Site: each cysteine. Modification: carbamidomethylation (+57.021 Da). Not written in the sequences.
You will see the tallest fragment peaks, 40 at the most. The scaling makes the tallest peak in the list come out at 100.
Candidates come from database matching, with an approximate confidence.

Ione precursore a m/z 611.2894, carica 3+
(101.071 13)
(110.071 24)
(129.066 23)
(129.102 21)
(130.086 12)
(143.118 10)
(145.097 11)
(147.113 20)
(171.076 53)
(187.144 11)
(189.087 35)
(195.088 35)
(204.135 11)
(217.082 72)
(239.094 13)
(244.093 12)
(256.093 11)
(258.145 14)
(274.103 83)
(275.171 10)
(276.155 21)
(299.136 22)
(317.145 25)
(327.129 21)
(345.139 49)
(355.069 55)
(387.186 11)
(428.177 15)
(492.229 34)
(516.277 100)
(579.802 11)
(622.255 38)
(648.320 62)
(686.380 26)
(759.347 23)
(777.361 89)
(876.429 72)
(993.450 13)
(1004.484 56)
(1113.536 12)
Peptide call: GHP(+15.99)GSP(+15.99)GPP(+15.99)GEQGLP(+15.99)GAAGK
Chance of being right: 35%
Peak labels:
(101.071 13) immonium Q
(110.071 24) immonium H
(129.066 23) ?
(129.102 21) y1-H2O
(130.086 12) y1-NH3
(143.118 10) ?
(145.097 11) ?
(147.113 20) y1
(171.076 53) ?
(187.144 11) ?
(189.087 35) ?
(195.088 35) b2
(204.135 11) y2
(217.082 72) ?
(239.094 13) ?
(244.093 12) ?
(256.093 11) ?
(258.145 14) y3-NH3
(274.103 83) ?
(275.171 10) y3
(276.155 21) ?
(299.136 22) ?
(317.145 25) ?
(327.129 21) ?
(345.139 49) ?
(355.069 55) ?
(387.186 11) ?
(428.177 15) P(+15.99)GEQ internal
(492.229 34) ?
(516.277 100) y6
(579.802 11) ?
(622.255 38) b7
(648.320 62) ?
(686.380 26) y8
(759.347 23) ?
(777.361 89) ?
(876.429 72) ?
(993.450 13) ?
(1004.484 56) ?
(1113.536 12) y12

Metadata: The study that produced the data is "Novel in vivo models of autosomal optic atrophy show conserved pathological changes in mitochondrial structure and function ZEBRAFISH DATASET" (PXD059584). The origin of the sample is Danio rerio. Conditions of this sample: material: larval heads. The protease here was trypsin. The instrument was Q Exactive. These are deconvoluted peaks, so an ion of higher charge, the precursor included, can appear at its 1+ m/z.